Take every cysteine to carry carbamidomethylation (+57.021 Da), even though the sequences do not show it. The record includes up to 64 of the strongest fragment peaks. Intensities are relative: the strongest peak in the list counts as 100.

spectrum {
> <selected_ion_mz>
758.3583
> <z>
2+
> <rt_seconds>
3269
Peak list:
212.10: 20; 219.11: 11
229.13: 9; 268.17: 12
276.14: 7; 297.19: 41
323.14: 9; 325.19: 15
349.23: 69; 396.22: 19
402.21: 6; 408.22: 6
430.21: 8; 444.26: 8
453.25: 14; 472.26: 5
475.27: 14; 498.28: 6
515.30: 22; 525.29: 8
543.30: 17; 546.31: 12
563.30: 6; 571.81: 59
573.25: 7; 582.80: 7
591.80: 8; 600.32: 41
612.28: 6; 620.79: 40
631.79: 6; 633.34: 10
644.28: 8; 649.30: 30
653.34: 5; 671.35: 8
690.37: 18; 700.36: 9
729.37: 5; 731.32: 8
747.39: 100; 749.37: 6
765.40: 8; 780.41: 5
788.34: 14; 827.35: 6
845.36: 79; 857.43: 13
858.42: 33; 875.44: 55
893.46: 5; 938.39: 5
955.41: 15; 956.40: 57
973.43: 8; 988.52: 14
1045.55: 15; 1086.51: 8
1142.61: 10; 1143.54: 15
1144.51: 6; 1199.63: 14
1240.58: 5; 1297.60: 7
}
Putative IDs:
1) AFGPGLQGGSAGS[Phospho]PAR[Label:13C(6)]: confident, 99%
Modified residues: phosphorylation on S13 and a heavy SILAC label on R16; Calculated mass: 1514.6974 Da; Precursor mass error: +3.0 ppm; Matched intensity: 80%; Bonds covered: 10 of 15; Precursor neutral mass: 1514.702 Da; Order not fixed by the main ion series: A1-F2, P4-G5, G12-S13, P14-R16
Peak labels: y9-H3PO4 at 747.39 | y9 at 845.36 | y3 at 349.23 | y13-H3PO4^2 at 571.81 | y10-NH3 at 956.40 | y10-H3PO4 at 875.44 | y14-H3PO4^2 at 600.32 | y13^2 at 620.79 | y14^2 at 649.30 | a6 at 515.30 | GPG internal at 212.10 | PGLQ internal at 396.22 | y8-H3PO4 at 690.37 | b6 at 543.30 | y12-H3PO4 at 1045.55 | y10-H2O at 955.41 | GPGL internal at 325.19 | y8 at 788.34 | y11-H3PO4 at 988.52 | y14-H3PO4 at 1199.63 | PGLQG internal at 453.25 | y5-H3PO4 at 475.27 | y6-H3PO4 at 546.31 | PGL internal at 268.17 | b2 at 219.11 | y7-H3PO4 at 633.34 | y13-H3PO4 at 1142.61 | b5 at 430.21 | y7 at 731.32 | y6 at 644.28 | y10 at 973.43 | b7 at 671.35 | y11 at 1086.51 | b6-H2O at 525.29 | b3 at 276.14 | y5 at 573.25 | y14 at 1297.60 | y13-NH3^2 at 612.28 | a5 at 402.21 | y9-H2O at 827.35 | b7-H2O at 653.34 | y13 at 1240.58

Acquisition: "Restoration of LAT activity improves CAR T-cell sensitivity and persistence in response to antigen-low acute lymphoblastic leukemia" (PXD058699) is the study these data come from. This one is from Homo sapiens. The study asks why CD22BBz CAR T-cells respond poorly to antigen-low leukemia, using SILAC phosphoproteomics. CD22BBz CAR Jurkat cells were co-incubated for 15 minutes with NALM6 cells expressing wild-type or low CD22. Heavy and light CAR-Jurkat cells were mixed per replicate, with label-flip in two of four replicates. Sample conditions: strain: Jurkat (CD22BBz CAR clone) co-incubated with NALM6; material: cells; time: 15 min co-incubation; extract: phosphopeptides (TiO2 and Fe-NTA enrichment); fraction: high pH fraction 11. Proteolytic enzyme: trypsin. Precursors were fragmented using HCD; instrument: Q Exactive HF-X.